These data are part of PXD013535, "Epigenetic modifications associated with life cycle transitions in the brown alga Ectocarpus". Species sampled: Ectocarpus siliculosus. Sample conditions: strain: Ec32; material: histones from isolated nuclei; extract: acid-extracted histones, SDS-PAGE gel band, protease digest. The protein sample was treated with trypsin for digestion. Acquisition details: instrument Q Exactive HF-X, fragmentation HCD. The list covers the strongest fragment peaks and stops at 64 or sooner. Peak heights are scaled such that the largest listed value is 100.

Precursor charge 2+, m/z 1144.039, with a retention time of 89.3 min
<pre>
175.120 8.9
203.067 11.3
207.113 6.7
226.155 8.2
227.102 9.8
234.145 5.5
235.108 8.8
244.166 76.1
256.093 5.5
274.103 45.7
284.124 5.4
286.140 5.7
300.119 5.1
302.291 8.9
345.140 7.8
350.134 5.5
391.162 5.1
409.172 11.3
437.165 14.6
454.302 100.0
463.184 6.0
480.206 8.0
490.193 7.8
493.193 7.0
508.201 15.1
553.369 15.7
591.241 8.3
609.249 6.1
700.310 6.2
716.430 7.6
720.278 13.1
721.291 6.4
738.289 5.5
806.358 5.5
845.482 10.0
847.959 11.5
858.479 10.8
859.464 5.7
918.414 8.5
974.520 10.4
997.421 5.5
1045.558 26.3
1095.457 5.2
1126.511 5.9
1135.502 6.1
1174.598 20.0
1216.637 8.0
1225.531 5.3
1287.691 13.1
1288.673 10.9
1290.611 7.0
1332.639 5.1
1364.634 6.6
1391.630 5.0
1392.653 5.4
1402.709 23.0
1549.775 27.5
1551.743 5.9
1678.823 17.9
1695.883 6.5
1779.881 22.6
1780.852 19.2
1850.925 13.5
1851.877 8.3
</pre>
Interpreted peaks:
454.302 → y(4)
244.166 → y(2)
274.103 → b(3)
1549.775 → y(13)
1045.558 → y(9)
1402.709 → y(12)
1779.881 → y(15)
1174.598 → y(10)
1678.823 → y(14)
553.369 → y(5)
508.201 → b(5)
437.165 → b(4)
1850.925 → y(16)
1287.691 → y(11)
720.278 → b(7)-H2O
203.067 → b(2)
409.172 → a(4)
974.520 → y(8)
845.482 → y(7)
235.108 → internal AY
591.241 → b(6)-H2O
226.155 → y(2)-H2O
480.206 → a(5)
490.193 → b(5)-H2O
716.430 → y(6)
493.193 → internal TEFD
207.113 → internal AY-CO
609.249 → b(6)
738.289 → b(7)
350.134 → internal DAY
256.093 → b(3)-H2O
1095.457 → b(10)-H2O
Sequence: SDAYATEFDLEAEEYVPLPK
How sure: 99%
Mods: none; Calculated mass: 2286.0580 Da; Intensity explained: 71%; Cleavages seen: 16 of 19; From protein: RuvB-like helicase (Esi_0026_0117, D8LJM6); Species: Ectocarpus siliculosus; Observed mass: 2286.063 Da; Order not fixed by the main ion series: S1-D2, P17-L18, P19-K20